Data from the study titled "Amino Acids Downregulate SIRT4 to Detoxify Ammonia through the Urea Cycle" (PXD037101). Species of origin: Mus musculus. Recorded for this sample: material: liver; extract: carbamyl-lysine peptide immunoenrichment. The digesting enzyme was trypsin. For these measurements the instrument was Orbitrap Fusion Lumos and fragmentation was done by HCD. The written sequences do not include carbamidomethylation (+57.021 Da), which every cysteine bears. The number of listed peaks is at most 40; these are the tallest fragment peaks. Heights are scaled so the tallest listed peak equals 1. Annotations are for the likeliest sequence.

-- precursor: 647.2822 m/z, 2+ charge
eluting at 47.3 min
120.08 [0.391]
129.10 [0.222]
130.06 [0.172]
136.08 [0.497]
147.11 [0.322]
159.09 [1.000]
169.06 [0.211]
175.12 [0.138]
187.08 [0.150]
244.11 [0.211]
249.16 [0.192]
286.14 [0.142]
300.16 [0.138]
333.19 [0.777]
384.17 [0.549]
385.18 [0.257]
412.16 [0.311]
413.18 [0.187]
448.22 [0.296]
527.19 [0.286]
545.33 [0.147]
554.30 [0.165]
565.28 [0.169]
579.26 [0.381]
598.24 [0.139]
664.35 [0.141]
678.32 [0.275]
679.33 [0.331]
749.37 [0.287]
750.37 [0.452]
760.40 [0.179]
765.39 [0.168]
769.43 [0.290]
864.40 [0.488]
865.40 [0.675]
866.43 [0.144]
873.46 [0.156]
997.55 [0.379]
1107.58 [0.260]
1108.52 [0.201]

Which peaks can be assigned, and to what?
y_1-H2O 129.10 | y_1 147.11 | immonium W 159.09 | b_2-H2O 169.06 | int(DAV) 286.14 | y_2 333.19 | b_4-H2O 412.16 | y_3 448.22 | b_5-H2O 527.19 | y_4 579.26 | y_5 678.32 | y_6 749.37 | y_7 864.40

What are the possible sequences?
1. EGGWDAVMDWK (99%)